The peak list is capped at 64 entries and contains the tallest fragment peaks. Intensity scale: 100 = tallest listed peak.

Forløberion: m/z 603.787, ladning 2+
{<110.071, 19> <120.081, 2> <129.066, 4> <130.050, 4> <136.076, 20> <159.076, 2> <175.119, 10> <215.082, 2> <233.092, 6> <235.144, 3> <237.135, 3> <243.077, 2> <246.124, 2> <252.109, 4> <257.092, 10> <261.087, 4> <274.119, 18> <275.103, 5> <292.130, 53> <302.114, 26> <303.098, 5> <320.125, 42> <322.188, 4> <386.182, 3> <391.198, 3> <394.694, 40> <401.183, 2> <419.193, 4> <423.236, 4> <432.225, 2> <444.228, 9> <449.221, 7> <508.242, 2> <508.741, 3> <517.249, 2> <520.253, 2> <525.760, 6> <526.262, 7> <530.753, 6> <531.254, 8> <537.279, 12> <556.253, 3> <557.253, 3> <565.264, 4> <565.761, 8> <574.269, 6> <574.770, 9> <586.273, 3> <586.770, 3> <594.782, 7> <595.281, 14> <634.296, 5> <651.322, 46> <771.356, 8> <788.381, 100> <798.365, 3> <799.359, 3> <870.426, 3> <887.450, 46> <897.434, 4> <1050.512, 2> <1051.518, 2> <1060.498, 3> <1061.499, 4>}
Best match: [+42.0106]-NYVHNNTFR (80%); or another sequence or form (20%)
Precursor neutral mass: 1205.559 Da
Matched peaks: y6 788.381, a2 292.130, y5 651.322, y7 887.450, b2 320.125, y6++ 394.694, b2-H2O 302.114, imm Y 136.076, imm H 110.071, y4 537.279, y1 175.119, y7++ 444.228, y6-NH3 771.356, parent-H2O++ 594.782, y8++ isotope 526.262, y8++ 525.760, b2-NH3 303.098, y5-NH3 634.296, b3 419.193, y3 423.236, y2 322.188, a1 129.066, int HN 252.109, a3 391.198, int VH 237.135, y7-NH3 870.426, b4 556.253, y6-NH3++ 386.182, y8 isotope 1051.518, y8 1050.512, b3-H2O 401.183, imm F 120.081, y4-NH3 520.253, y8-NH3++ 517.249

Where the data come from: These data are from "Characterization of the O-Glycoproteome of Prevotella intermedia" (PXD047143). Taxonomy: Prevotella intermedia ATCC 25611 = DSM 20706. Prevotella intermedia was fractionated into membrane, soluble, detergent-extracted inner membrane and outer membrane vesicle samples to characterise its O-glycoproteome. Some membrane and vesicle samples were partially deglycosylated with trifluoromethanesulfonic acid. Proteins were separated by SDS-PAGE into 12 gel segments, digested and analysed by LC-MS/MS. Experimental condition: strain: ATCC 25611. Proteins were subjected to digestion with trypsin. Mass spectrometer: Orbitrap Fusion Lumos.